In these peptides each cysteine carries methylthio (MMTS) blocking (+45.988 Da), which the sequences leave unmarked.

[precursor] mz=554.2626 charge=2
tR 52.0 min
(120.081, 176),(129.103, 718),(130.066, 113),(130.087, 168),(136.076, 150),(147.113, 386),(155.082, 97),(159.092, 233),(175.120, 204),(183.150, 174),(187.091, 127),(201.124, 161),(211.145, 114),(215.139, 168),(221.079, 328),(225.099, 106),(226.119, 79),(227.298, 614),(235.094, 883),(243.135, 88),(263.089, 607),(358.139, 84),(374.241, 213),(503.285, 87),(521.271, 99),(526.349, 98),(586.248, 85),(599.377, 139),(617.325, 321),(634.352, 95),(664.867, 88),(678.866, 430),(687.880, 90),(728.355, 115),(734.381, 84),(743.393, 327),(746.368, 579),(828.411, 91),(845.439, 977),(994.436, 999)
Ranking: {"ICVENENLK": "99%"}
Modified residues: only the fixed ones; Chemical formula: C45H78N12O16S2; Error: +0.6 ppm; Matched intensity: 58%; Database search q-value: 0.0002; Precursor neutral mass: 1106.511 Da; Order not fixed by the main ion series: N7-L8
Labelled peaks:
147.113: y1 +K
374.241: y3 +NL
503.285: y4 +E
617.325: y5 +N
746.368: y6 +E
845.439: y7 +V
994.436: y8 +C
263.089: b2 +IC
129.103: y1-H2O
130.087: y1-NH3
728.355: y6-H2O
828.411: y7-NH3
235.094: a2
358.139: internal NEN

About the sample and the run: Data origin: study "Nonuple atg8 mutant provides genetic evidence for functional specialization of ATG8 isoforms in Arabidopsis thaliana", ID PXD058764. Species: Arabidopsis thaliana. Sample conditions: strain: Col-0; material: seedlings, 7-day-old; extract: streptavidin pull-down of biotinylated proteins, on-bead trypsin digest. The peptides come from proteins digested with trypsin. Mass spectrometer: Orbitrap Exploris 480. Fragmentation method: HCD.